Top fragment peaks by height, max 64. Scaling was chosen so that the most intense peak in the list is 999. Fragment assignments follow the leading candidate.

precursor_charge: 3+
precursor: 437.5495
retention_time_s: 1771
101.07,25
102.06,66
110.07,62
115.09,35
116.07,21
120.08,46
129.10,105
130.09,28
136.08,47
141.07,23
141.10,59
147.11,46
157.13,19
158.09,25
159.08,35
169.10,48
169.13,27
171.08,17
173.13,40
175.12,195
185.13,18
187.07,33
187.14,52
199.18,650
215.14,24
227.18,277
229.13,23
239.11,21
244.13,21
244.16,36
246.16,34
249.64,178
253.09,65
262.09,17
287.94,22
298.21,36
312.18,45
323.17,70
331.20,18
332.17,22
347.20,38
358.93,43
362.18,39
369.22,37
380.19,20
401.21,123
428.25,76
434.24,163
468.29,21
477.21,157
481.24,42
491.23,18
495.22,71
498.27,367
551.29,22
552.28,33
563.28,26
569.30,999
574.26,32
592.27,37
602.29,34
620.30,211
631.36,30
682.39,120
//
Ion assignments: 102.06 (a(1)) | 110.07 (imm(H)) | 158.09 (y(1)-17) | 175.12 (y(1)) | 215.14 (a(2)) | 229.13 (y(2)-17) | 239.11 (b(4)-18(2+)) | 246.16 (y(2)) | 347.20 (y(3)) | 362.18 (b(3)-18) | 380.19 (b(3)) | 434.24 (y(4)) | 477.21 (b(4)-18) | 495.22 (b(4)) | 563.28 (y(5)) | 574.26 (b(5)-18) | 592.27 (b(5)) | 602.29 (y(6)-18) | 620.30 (y(6))
Top candidate: ELHDPVGESTAR
Confidence: 99%
Modified residues: none
Chemical formula: C54H87N17O21
Matched intensity: 24%
Cleavages seen: 9 of 11
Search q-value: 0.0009
From protein: Partner of Inscuteable (pins, Q9NH88)
Species: Drosophila melanogaster
Observed mass: 1309.627 Da

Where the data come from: The origin of the sample is Drosophila melanogaster. Protein digestion was performed with trypsin. Run on Q Exactive, fragmented with HCD.